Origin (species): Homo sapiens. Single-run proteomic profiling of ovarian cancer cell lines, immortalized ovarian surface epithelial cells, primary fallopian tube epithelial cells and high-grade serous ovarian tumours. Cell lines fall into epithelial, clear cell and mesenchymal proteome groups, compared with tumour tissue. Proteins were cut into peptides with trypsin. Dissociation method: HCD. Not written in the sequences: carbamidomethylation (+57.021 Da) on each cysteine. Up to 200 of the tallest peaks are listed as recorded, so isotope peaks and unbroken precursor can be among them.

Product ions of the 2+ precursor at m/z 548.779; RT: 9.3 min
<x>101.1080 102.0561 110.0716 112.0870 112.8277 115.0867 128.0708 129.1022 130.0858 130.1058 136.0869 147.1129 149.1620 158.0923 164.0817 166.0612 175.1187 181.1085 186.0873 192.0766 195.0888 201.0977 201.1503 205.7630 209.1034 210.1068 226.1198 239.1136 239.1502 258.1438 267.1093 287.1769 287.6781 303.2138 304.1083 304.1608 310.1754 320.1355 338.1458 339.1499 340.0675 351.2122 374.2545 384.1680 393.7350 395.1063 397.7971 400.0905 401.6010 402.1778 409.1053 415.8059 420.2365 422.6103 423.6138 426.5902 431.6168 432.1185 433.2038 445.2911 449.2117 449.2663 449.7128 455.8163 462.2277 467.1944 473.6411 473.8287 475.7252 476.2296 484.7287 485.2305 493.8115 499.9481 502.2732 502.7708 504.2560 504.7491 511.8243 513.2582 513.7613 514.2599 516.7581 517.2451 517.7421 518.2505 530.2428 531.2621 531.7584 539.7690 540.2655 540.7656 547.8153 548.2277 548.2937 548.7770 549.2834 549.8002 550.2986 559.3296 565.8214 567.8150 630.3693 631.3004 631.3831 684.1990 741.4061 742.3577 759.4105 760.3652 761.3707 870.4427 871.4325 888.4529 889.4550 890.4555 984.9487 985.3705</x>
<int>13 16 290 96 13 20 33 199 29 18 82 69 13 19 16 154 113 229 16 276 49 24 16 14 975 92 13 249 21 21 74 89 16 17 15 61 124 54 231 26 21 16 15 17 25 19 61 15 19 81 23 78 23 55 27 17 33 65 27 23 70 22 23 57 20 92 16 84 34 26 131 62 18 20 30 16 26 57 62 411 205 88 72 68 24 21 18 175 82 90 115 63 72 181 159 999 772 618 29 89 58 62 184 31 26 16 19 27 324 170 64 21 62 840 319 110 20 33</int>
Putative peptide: AHEEANAARK, probability 0.99
Modifications: none; Molecular formula: C44H73N17O16; Monoisotopic mass: 1095.5421 Da; Share of listed intensity explained: 63%; Taxon: Homo sapiens; Residues whose order the peaks leave open: none
Marked peaks:
548.78	precursor++
209.10	b2
888.45	y8
549.28	precursor++ isotope
513.26	y9++
759.41	y7
889.46	y8 isotope
110.07	imm. H
239.11	int HE-CO
338.15	b3
181.11	a2
513.76	y9++ isotope
129.10	y1-H2O
630.37	y6
540.27	precursor-NH3++
890.46	y8 2nd isotope
112.09	imm. R-NH3
210.11	b2 isotope
539.77	precursor-H2O++
559.33	y5
514.26	y9++ 2nd isotope
267.11	int HE
147.11	y1
540.77	precursor-NH3++ isotope
871.43	y8-NH3
504.75	y9-NH3++
320.14	b3-H2O
475.73	b9++
130.09	y1-NH3
504.26	y9-H2O++
339.15	b3 isotope
476.23	b9++ isotope
445.29	y4
870.44	y8-H2O
741.41	y7-H2O
158.09	int AN-CO
130.11	y1-H2O isotope
303.21	y2
102.06	imm. E
186.09	int AN
374.25	y3
101.11	imm. K